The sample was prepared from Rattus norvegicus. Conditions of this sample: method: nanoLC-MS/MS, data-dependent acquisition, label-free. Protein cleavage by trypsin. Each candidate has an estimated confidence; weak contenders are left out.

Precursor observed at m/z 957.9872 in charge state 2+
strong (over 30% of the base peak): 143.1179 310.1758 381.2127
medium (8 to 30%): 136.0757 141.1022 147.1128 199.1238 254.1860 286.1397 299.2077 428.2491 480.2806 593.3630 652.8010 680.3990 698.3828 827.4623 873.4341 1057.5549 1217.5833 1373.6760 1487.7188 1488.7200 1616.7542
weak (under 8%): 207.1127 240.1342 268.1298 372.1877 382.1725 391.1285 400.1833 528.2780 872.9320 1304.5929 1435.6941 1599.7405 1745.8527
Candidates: {"(+57.02)-IKENGVC(+57.02)TEFSLVAYK": "85%"}
Mass error: +2.2 ppm; Explained intensity: 84%
Annotated peaks: 143.1179 (a1), 310.1758 (y2), 381.2127 (y3), 1616.7542 (y14), 299.2077 (b2), 1217.5833 (y10), 428.2491 (b3), 147.1128 (y1), 480.2806 (y4), 1488.7200 (y13 M+1), 680.3990 (y6), 136.0757 (imm Y), 1487.7188 (y13), 827.4623 (y7), 698.3828 (b6), 1373.6760 (y12), 873.4341 (y15^2 M+1), 593.3630 (y5), 652.8010 (b11-H2O^2), 1057.5549 (y9), 400.1833 (int(ENGV)), 872.9320 (y15^2), 1599.7405 (y14-NH3), 1435.6941 (b12), 1304.5929 (b11-H2O), 391.1285 (int(C(+57.02)TE)), 372.1877 (int(KEN))